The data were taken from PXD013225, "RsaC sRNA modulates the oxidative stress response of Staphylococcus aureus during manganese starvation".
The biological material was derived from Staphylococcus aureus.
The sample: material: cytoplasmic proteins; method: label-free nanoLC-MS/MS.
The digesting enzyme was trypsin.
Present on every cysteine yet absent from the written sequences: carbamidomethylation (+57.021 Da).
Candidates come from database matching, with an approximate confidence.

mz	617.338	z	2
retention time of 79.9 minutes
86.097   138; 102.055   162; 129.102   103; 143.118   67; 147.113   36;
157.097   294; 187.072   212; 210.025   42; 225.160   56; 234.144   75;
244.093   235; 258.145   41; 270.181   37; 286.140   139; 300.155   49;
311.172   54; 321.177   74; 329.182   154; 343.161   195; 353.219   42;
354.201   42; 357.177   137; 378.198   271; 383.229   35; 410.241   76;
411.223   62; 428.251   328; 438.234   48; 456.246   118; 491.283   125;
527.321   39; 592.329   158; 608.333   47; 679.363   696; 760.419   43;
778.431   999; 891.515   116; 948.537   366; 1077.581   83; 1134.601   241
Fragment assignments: 147.113 -> y1 +K; 234.144 -> y2 +S; 321.177 -> y3 +S; 378.198 -> y4 +G; 491.283 -> y5 +I; 592.329 -> y6 +T; 679.363 -> y7 +S; 778.431 -> y8 +V; 891.515 -> y9 +I; 948.537 -> y10 +G; 1077.581 -> y11 +E; 1134.601 -> y12 +G; 157.097 -> b2 +VG; 286.140 -> b3 +E; 343.161 -> b4 +G; 456.246 -> b5 +I; 760.419 -> y8-H2O; 438.234 -> b5-H2O; 129.102 -> a2; 258.145 -> a3; 428.251 -> a5; 608.333 -> precursor-H2O++; 187.072 -> int(GE); 244.093 -> int(GEG); 270.181 -> int(GIV); 300.155 -> int(EGI); 357.177 -> int(GEGI); 86.097 -> imm(L/I); 102.055 -> imm(E)
Putative IDs:
* VGEGIVSTIGSSK	confident, 99%
PTMs: none; Share of listed intensity explained: 89%; Cleavages seen: 12 of 12; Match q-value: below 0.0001; Protein: Flotillin-like protein FloA (floA, Q99TS3); Residues: 174-186; Precursor neutral mass: 1232.661 Da